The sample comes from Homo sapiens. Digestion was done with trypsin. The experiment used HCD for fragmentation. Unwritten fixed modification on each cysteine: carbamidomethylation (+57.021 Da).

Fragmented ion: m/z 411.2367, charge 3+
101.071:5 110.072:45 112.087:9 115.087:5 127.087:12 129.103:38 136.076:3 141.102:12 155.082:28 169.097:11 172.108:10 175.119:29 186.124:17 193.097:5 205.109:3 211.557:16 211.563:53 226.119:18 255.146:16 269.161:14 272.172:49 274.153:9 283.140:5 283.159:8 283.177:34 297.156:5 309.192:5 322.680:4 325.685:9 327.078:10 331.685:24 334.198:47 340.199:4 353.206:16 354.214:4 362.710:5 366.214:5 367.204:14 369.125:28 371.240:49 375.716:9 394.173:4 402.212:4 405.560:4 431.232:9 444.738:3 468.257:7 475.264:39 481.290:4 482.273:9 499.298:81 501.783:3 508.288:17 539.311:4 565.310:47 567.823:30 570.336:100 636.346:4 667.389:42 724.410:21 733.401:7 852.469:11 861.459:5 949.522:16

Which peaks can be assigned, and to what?
175.12 is y1 +R | 272.17 is y2 +P | 371.24 is y3 +V | 186.12 is y3++ | 499.30 is y4 +Q | 570.34 is y5 +A | 667.39 is y6 +P | 334.20 is y6++ | 724.41 is y7 +G | 362.71 is y7++ | 852.47 is y9 +GA | 949.52 is y10 +P | 475.26 is y10++ | 539.31 is y11++ +K | 567.82 is y12++ +G | 155.08 is b2 +PG | 283.18 is b3 +K | 508.29 is b6 +PGA | 565.31 is b7 +G | 283.16 is b7++ | 331.69 is b8++ +P | 733.40 is b9 +A | 367.20 is b9++ | 861.46 is b10 +Q | 431.23 is b10++ | 255.15 is y2-NH3 | 354.21 is y3-NH3 | 481.29 is y4-H2O | 482.27 is y4-NH3 | 325.69 is y6-NH3++ | 274.15 is b7-H2O++ | 322.68 is b8-H2O++ | 127.09 is a2 | 405.56 is parent-NH3+++ | 141.10 is internal-PA-CO | 169.10 is internal-PA | 226.12 is internal-PGA | 283.14 is internal-PGAG | 297.16 is internal-PAQ | 340.20 is internal-GKPG | 101.07 is Imm-Q | 112.09 is Imm-R-NH3

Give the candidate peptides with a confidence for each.
PGKPGAGPAQVPR
Posterior probability: 99%

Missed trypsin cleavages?
No.

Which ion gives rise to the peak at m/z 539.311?
The annotation at m/z 539.311 is y11++, which stands for the last 11 residues (KPGAGPAQVPR), charge 2+.

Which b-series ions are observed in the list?
b2, b3, b6, b7, b8, b9 and b10.

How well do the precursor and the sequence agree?
The expected m/z is 411.2350, making the error +4.0 ppm.